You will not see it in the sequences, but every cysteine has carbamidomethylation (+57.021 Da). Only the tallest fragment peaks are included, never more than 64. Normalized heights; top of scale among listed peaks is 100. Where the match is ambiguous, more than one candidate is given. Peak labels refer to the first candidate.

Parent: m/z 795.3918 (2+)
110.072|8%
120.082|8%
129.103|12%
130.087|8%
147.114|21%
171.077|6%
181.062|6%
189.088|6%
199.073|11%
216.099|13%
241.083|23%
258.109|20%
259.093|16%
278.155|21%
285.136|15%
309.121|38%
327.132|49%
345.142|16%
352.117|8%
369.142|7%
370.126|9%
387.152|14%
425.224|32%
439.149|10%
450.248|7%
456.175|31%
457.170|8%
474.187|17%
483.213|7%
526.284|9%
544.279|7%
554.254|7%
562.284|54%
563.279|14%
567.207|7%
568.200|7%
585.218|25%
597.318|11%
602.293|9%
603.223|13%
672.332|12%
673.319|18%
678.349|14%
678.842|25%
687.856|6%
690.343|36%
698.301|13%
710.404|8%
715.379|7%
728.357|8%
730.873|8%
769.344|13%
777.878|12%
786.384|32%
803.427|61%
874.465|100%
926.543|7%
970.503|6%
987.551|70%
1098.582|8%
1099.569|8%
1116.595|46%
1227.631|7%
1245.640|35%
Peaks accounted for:
147.11  y1 +K
278.16  y2 +M
425.22  y3 +F
562.28  y4 +H
690.34  y5 +Q
803.43  y6 +L
874.47  y7 +A
987.55  y8 +L
1116.60  y9 +E
1245.64  y10 +E
730.87  y12^2 +SQ
345.14  b3 +ESQ
474.19  b4 +E
129.10  y1-18
130.09  y1-17
673.32  y5-17
1098.58  y9-18
1099.57  y9-17
1227.63  y10-18
678.35  y11-18^2
678.84  y11-17^2
199.07  b2-18
327.13  b3-18
456.18  b4-18
585.22  b5-18
698.30  b6-18
769.34  b7-18
189.09  a2
786.38  parent-18^2
216.10  internal-SQ
241.08  internal-EE-18
258.11  internal-QE
259.09  internal-EE
285.14  internal-HF
369.14  internal-QEE-18
387.15  internal-QEE
450.25  internal-ALQH
526.28  internal-LQHF
110.07  Imm-H
120.08  Imm-F
Plausible peptides: {"ESQEELALQHFMK": "firm"}
Explained intensity: 80% | Backbone bonds with an ion: 11 of 12 | Protein: TNF receptor-associated factor 1 (TRAF1, Q13077) | Measured neutral mass: 1588.769 Da | Stretches of unproven order: S2-Q3

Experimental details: Taxon: Homo sapiens. The fragmentation method was HCD.